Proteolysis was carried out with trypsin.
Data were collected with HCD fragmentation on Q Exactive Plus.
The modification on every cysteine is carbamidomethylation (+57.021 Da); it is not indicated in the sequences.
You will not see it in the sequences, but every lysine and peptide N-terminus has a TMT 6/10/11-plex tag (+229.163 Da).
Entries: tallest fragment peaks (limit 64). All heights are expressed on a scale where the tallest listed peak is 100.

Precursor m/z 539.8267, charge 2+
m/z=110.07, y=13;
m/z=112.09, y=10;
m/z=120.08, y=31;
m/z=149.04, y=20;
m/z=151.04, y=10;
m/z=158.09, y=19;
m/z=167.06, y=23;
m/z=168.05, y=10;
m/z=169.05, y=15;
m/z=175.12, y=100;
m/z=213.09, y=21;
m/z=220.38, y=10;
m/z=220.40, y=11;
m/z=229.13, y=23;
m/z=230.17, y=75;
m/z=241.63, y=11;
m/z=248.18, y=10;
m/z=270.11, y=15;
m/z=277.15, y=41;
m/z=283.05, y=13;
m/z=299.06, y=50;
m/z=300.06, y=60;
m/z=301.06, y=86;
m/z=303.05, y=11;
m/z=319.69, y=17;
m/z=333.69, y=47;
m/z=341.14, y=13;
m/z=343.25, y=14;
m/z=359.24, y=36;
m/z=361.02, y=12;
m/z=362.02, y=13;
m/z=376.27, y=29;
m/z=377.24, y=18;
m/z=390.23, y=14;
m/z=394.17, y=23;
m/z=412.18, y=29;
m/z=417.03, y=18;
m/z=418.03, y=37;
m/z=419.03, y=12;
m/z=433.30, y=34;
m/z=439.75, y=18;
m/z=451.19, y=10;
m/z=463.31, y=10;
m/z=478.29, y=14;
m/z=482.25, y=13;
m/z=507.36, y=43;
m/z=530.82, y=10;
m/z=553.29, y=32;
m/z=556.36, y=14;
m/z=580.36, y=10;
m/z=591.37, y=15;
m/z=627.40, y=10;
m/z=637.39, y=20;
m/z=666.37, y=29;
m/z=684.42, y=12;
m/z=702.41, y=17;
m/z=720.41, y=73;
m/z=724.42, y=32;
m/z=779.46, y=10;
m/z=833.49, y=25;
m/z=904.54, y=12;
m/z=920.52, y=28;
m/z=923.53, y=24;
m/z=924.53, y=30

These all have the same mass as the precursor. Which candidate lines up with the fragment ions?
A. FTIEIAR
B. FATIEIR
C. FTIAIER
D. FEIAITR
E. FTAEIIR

(A)

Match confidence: very strong, 99%
Fragment annotation: 112.09 Imm-R-NH3 | 120.08 Imm-F | 158.09 y1-NH3 | 175.12 y1 | 229.13 y2-NH3 | 230.17 intact tag | 359.24 y3 | 377.24 b1 | 478.29 b2 | 530.82 prec-H2O^2+ | 591.37 b3 | 702.41 y6 | 720.41 b4 | 833.49 b5 | 904.54 b6